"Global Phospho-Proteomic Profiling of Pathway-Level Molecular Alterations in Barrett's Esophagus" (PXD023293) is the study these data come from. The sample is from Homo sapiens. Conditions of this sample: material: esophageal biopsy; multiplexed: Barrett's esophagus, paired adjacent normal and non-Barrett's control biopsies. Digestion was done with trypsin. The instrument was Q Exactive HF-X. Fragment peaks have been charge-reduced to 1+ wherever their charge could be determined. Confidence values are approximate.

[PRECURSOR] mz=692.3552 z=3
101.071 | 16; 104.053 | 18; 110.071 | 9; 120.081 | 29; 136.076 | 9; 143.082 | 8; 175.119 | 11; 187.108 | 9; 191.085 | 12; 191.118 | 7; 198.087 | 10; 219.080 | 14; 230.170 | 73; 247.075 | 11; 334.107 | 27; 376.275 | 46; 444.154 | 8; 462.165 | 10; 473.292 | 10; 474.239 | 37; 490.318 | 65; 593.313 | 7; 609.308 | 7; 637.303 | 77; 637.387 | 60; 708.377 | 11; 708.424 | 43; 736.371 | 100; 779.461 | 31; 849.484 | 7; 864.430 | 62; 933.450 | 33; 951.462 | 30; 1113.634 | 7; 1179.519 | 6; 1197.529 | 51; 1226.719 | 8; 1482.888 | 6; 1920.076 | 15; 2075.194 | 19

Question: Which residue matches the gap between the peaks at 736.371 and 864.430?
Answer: Subtraction gives 128.059, which matches the residue mass of glutamine (Q) (128.059).

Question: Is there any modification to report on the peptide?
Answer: Yes, modified as follows: a TMT 6/10/11-plex tag on the N-terminus and a TMT 6/10/11-plex tag on K14.

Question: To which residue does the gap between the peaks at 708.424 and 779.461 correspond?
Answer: Difference 71.037, in line with alanine (A) (residue mass 71.037).

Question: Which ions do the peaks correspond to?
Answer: 736.371 b4 | 637.303 b3 | 230.170 whole tag | 490.318 y2 | 864.430 b5 | 637.387 y3 | 1197.529 b8 | 376.275 y1 | 708.424 y4 | 474.239 b2 | 933.450 b6-H2O | 779.461 y5 | 951.462 b6 | 120.081 imm F | 334.107 int(SMD) | 104.053 imm M | 101.071 imm Q | 219.080 int(SM) | 191.085 int(SM-CO) | 247.075 int(MD) | 708.377 a4 | 473.292 y2-NH3 | 462.165 int(QSMD) | 136.076 imm Y | 143.082 int(AA) | 609.308 a3 | 1179.519 b8-H2O

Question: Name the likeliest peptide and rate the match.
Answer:
1) (+229.16)-EDYVQSMDVAAFNK(+229.16), 99%

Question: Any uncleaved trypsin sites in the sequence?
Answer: No.

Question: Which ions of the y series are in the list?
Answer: y1, y2, y3, y4 and y5.

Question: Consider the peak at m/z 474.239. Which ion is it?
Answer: m/z 474.239 is labelled b2, which refers to the first 2 residues (ED), charge 1+.